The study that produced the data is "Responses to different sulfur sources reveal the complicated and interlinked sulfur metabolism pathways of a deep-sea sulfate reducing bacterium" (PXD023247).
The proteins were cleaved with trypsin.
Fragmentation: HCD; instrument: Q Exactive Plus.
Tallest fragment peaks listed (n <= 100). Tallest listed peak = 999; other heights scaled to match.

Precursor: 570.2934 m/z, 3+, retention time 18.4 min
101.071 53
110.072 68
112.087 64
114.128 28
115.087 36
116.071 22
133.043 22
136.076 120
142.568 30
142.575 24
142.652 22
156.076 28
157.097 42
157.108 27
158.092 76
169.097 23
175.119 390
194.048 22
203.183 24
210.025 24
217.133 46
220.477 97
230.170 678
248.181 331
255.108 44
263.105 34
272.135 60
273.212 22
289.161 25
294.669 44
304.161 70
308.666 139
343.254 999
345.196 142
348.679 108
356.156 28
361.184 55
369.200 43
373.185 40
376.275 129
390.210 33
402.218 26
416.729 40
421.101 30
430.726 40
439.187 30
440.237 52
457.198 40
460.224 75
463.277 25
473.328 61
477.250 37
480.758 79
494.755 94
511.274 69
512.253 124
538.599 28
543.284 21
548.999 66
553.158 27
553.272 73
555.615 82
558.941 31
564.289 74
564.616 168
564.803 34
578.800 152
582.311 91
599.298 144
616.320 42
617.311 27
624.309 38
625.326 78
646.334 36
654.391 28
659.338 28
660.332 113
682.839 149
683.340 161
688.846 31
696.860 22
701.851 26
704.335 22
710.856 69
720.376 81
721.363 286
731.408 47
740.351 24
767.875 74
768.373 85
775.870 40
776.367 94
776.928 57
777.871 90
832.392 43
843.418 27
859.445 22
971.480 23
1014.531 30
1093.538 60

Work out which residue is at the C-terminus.
Arginine, R.

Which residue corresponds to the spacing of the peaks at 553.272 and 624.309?
A difference of 71.037 is observed; it matches alanine (A), residue mass 71.037.

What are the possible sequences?
1. (tmt)-DDRPFQPAYTNR: 99%

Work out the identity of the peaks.
- 230.170: tag ion
- 175.119: y1
- 721.363: y6
- 564.616: precursor-NH3+++
- 683.340: y11++ isotope
- 578.800: b8++
- 682.839: y11++
- 599.298: b3-NH3
- 345.196: b1
- 308.666: b3++
- 136.076: imm Y
- 660.332: b9++
- 348.679: b4-NH3++
- 494.755: b6++
- 768.373: b11++ isotope
- 625.326: y10++
- 158.092: y1-NH3
- 460.224: b2
- 767.875: b11++
- 564.289: precursor-H2O+++
- 553.272: y4
- 710.856: b10++
- 112.087: imm R-NH3
- 1093.538: y9
- 272.135: y2-NH3
- 361.184: y6++
- 101.071: imm Q
- 832.392: y7-NH3
- 616.320: b3
- 373.185: y3-NH3
- 430.726: b5++
- 624.309: y5
- 390.210: y3
- 843.418: b5-NH3
- 157.108: y1-H2O
- 701.851: b10-H2O++
- 289.161: y2
- 971.480: b6-NH3
- 704.335: y6-NH3
- 543.284: b7++

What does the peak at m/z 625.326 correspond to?
At m/z 625.326 the ion is y10++, which denotes the last 10 residues (RPFQPAYTNR), charge 2+.